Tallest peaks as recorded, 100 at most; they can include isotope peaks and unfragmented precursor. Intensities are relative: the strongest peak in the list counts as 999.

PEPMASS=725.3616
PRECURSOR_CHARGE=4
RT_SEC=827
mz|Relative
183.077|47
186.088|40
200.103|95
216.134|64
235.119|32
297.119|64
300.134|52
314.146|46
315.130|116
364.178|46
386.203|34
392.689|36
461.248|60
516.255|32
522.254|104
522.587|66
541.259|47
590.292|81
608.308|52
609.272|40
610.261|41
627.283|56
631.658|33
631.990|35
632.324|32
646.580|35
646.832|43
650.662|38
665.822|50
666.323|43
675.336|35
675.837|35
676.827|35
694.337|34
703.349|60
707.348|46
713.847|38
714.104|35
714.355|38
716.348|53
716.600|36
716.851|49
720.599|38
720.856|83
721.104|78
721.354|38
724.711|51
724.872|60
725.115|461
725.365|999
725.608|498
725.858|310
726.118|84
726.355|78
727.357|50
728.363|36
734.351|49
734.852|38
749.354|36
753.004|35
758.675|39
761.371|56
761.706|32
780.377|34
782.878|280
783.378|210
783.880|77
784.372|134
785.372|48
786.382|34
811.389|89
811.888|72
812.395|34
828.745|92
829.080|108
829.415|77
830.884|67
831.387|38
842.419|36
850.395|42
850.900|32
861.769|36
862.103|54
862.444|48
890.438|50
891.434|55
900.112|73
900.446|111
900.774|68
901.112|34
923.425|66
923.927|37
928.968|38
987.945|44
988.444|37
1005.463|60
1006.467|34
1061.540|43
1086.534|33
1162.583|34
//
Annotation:
461.25,y4
590.29,y5 +E
364.18,y6++ +H
392.69,y7++ +G
608.31,y11++
665.82,y12++ +D
734.35,y13++ +H
782.88,y14++ +P
522.25,y14+++
890.44,y16++ +SK
631.66,y17+++ +I
200.10,b2 +AQ
315.13,b3 +D
183.08,b2-NH3
297.12,b3-H2O
707.35,b12-H2O++
720.86,p-H2O++++
721.10,p-NH3++++
522.59,y14+++ M+1
631.99,y17+++ M+1
632.32,y17+++ M+2
666.32,y12++ M+1
721.35,p-NH3++++ M+1
734.85,y13++ M+1
783.38,y14++ M+1
783.88,y14++ M+2
Possible peptides:
#1 AQDVK(cm)QYDISKPHDTTTKGHETQGR | 0.65
#2 AQDVKQYDISK(cm)PHDTTTKGHETQGR | 0.05
Measured neutral mass: 2897.417 Da

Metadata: Taxon: Arabidopsis thaliana. Sample details: strain: Columbia-0; material: germinating seeds; genotype: wild type; extract: total protein, chloroform/methanol precipitation, tryptic digest. Peptides were produced with trypsin as the protease. Spectra were recorded on Q Exactive HF using HCD fragmentation.